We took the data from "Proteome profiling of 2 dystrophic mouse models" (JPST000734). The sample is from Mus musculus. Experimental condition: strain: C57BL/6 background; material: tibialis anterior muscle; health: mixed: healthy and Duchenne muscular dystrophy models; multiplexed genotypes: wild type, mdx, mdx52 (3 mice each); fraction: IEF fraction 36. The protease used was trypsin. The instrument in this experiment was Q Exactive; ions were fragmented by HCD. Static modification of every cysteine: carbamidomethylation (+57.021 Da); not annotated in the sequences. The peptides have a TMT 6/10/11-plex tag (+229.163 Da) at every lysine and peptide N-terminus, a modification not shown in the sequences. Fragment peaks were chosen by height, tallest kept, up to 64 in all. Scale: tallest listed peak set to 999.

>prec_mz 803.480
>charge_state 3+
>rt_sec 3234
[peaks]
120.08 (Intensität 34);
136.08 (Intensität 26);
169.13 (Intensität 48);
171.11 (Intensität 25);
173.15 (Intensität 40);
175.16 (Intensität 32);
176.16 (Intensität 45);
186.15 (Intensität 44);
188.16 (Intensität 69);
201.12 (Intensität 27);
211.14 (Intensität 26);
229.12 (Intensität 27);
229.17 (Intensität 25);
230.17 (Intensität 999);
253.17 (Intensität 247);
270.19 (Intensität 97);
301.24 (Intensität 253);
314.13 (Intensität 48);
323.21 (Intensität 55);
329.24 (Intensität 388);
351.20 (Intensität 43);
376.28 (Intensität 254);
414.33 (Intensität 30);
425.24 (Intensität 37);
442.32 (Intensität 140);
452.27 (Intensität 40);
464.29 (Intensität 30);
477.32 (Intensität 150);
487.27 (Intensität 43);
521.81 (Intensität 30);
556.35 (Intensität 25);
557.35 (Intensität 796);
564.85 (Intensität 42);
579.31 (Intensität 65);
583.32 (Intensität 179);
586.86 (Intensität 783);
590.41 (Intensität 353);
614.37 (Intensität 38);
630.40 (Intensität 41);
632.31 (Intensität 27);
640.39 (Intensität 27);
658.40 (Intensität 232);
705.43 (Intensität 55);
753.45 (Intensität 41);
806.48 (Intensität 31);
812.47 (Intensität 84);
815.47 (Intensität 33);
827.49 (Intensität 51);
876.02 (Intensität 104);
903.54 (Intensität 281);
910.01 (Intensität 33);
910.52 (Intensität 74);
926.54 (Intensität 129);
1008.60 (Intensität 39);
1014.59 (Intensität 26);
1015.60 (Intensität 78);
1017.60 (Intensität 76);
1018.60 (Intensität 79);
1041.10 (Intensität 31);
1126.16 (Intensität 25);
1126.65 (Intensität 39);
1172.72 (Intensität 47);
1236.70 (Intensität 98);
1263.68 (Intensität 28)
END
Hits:
- VLDTPGPVLN[+0.9840]LRPTDITK, 0.99
Modified residues: deamidation on N10 | Theoretical neutral mass: 2407.4092 Da | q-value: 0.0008 | Protein: Titin (Ttn, A2ASS6) | Residues: 22653-22670 | Organism: Mus musculus | Measured neutral mass: 2407.418 Da
Labelled peaks: 201.12 int LD-CO, 229.12 int LD, 230.17 whole tag, 270.19 int LR, 301.24 a1, 314.13 int DTP, 329.24 b1, 351.20 int PGPV, 376.28 y1, 414.33 a2, 425.24 int PVLN[+0.9840], 442.32 b2, 452.27 y6^2+, 464.29 int PGPVL, 477.32 y2, 521.81 y7-NH3^2+, 557.35 b3, 579.31 int PGPVLN[+0.9840], 586.86 y8^2+, 590.41 y3, 630.40 a4, 640.39 b4-H2O, 658.40 b4, 705.43 y4, 753.45 b12^2+, 806.48 y5, 812.47 b6, 827.49 y13^2+, 876.02 y14^2+, 903.54 y6, 910.01 b15^2+, 926.54 y15^2+, 1008.60 b8, 1172.72 y8, 1236.70 b10